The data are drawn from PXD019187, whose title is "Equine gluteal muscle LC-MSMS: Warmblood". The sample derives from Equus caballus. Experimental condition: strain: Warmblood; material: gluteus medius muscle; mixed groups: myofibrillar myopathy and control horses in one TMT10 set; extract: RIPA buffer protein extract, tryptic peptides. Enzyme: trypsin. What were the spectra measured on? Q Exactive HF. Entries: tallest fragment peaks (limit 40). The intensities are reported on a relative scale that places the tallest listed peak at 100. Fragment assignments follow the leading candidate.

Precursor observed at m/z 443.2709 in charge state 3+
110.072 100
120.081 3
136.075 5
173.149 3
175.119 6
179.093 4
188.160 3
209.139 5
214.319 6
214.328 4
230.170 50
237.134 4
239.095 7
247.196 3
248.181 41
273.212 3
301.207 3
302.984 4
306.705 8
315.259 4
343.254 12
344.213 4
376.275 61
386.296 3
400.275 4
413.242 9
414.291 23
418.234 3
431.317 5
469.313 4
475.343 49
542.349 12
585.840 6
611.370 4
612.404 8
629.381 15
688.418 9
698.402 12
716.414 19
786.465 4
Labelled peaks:
376.275 → y1
475.343 → y2
612.404 → y3
306.705 → y3++
786.465 → y5
343.254 → b1
414.291 → b2
542.349 → b3
629.381 → b4
716.414 → b5
611.370 → b4-H2O
698.402 → b5-H2O
418.234 → b6-H2O++
315.259 → a1
386.296 → a2
688.418 → a5
209.139 → internal HV-CO
237.134 → internal HV
110.072 → immonium H
230.170 → cleaved tag
Interpretation: (tmt)-LAQSSHVK(tmt) (prob. 99%)
Elemental formula: C53[13C]8H104N14[15N]2O16; Matched intensity: 76%; Bonds covered: 7 of 7